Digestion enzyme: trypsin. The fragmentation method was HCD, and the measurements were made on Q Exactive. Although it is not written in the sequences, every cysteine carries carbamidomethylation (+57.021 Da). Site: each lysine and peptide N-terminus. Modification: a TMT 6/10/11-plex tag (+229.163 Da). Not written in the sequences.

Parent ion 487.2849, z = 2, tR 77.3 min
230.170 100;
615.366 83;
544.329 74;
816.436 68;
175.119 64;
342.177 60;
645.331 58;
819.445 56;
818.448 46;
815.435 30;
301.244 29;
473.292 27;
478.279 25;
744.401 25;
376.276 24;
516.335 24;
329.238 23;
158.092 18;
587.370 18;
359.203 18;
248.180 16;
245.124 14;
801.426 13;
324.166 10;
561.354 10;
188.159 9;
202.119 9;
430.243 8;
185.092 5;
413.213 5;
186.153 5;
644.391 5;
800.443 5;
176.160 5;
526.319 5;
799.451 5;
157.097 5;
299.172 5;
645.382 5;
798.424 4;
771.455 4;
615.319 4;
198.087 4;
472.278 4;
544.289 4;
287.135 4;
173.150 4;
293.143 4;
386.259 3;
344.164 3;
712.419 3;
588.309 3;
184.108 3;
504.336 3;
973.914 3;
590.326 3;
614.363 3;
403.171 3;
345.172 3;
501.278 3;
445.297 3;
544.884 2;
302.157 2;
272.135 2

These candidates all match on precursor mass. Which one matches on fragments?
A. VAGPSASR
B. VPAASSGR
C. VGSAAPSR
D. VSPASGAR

VGSAAPSR, choice C. b and y ions with a match: 5 for A, 4 for B, 13 for C and 4 for D.

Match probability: 99%
Fragment assignments: whole tag at 230.170, b5 at 615.366, b4 at 544.329, y1 at 175.119, y3-NH3 at 342.177, y7 at 645.331, a1 at 301.244, b3 at 473.292, precursor-H2O++ at 478.279, a4 at 516.335, b1 at 329.238, y1-NH3 at 158.092, a5 at 587.370, y3 at 359.203, y2-NH3 at 245.124, y4 at 430.243, int. PS at 185.092, y4-NH3 at 413.213, b4-H2O at 526.319, b7 at 799.451, int. PS-CO at 157.097, a7 at 771.455, int. GSAA at 287.135, b2 at 386.259, b6 at 712.419, y6 at 588.309, y5 at 501.278, a3 at 445.297